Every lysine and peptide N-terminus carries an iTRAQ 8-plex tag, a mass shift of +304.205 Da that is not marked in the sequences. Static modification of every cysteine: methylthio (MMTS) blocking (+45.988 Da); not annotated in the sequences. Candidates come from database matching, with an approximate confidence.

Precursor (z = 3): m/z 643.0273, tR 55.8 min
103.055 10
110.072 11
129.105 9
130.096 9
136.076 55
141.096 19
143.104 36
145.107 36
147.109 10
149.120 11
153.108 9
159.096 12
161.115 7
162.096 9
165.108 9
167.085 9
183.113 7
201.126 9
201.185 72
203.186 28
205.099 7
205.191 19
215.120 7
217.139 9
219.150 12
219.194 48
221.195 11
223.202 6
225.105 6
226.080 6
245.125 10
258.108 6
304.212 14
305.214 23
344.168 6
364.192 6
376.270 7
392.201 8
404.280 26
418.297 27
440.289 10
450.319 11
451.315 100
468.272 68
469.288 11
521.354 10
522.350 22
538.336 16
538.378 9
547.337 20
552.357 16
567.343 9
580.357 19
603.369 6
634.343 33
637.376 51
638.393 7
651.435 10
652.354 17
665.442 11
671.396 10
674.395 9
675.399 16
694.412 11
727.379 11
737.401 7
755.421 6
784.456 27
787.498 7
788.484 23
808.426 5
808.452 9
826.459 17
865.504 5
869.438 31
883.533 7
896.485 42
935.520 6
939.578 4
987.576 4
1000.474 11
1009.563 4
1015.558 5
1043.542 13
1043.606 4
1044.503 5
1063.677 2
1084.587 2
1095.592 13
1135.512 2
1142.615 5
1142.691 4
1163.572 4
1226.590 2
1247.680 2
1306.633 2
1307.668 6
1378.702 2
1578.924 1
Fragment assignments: 136.076 [Imm-Y], 451.315 [y1], 468.272 [b1], 580.357 [y2], 634.343 [b3-H2O], 637.376 [y3], 652.354 [b3], 784.456 [y4], 865.504 [y5-H2O], 896.485 [b5], 1043.542 [b6], 1142.615 [b7]
Match: YPSPFFVFGEK at M+1 90% or YMGAAAMYLISK 5%
Elemental formula: C81[13C]14H136N18[15N]2O22 | Residues the ladder does not order: P2-S3, P4-F5

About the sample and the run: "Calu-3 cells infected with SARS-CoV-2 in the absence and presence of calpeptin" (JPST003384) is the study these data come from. Sample: Homo sapiens. Conditions of this sample: strain: Calu-3; material: cells. The enzyme used for digestion was trypsin. The experiment used TripleTOF 5600 as its mass spectrometer.